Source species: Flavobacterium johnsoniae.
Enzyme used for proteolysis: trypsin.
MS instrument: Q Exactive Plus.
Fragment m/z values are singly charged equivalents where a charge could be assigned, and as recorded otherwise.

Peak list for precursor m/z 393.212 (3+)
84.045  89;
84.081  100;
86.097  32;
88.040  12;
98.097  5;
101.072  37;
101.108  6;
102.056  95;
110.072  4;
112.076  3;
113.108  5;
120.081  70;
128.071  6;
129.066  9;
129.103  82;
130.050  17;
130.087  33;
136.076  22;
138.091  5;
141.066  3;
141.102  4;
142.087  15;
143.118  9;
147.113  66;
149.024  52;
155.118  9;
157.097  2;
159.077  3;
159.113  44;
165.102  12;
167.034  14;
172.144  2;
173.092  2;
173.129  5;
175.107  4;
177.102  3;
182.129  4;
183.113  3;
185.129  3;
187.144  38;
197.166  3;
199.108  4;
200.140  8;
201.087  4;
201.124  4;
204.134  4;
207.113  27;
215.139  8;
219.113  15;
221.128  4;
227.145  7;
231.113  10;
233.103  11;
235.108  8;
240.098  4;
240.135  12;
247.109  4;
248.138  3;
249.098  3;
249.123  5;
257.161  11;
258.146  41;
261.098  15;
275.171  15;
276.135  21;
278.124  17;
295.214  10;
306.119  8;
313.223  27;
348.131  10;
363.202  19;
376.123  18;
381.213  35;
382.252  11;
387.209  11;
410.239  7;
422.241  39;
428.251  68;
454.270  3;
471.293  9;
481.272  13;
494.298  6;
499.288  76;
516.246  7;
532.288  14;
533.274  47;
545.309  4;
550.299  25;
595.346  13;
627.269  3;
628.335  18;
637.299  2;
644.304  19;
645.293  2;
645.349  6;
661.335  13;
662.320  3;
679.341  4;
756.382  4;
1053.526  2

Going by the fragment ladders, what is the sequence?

For precursor m/z 393.212 and charge 3+: neutral mass 1176.614 Da.

For the y series, read from the C-terminus and start from water plus a proton (19.018):
y1 147.113: +128.095 = K
y2 275.171: +128.058 = Q
y3 422.241: +147.070 = F
y4 550.299: +128.058 = Q
y5 679.341: +129.042 = E
Difference between MH+ and the last y ion: 498.28 = unidentified residues

b series, read from the N-terminus, starting from a proton (1.007):
b2 200.140: +199.133 = maybe A + K; order not shown
b3 313.223: +113.083 = L/I
b4 428.251: +115.028 = D
b5 499.288: +71.037 = A
b6 628.335: +129.047 = E
b7 756.382: +128.047 = Q
What remains between the final b ion and the whole peptide (MH+, less water)? 403.23 = unidentified residues

Combined: [199.133]LDAEQFQK. These steps give only the mass of each gap. L is written for L/I.

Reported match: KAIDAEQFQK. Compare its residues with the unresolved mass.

199.133 = KA (calculated 199.132)
Total: 1176.614 Da calculated, 1176.614 Da from the precursor.

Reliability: very strong
Fragment annotation: Imm-E-H2O at 84.045 | Imm-K-NH3 at 84.081 | Imm-L/I at 86.097 | Imm-D at 88.040 | Imm-Q at 101.072 | a1 at 101.108 | Imm-E at 102.056 | Imm-F at 120.081 | y1-H2O at 129.103 | y1-NH3 at 130.087 | y2^2 at 138.091 | y1 at 147.113 | a2 at 172.144 | b2-H2O at 182.129 | b2-NH3 at 183.113 | b2 at 200.140 | y2-H2O at 257.161 | y2-NH3 at 258.146 | y2 at 275.171 | b3-H2O at 295.214 | b3 at 313.223 | precursor-H2O^3 at 387.209 | b4-H2O at 410.239 | y3 at 422.241 | b4 at 428.251 | a5 at 471.293 | b5-H2O at 481.272 | b5 at 499.288 | y4-H2O at 532.288 | y4-NH3 at 533.274 | y4 at 550.299 | b6 at 628.335 | y5-H2O at 661.335 | y5-NH3 at 662.320 | y5 at 679.341 | b7 at 756.382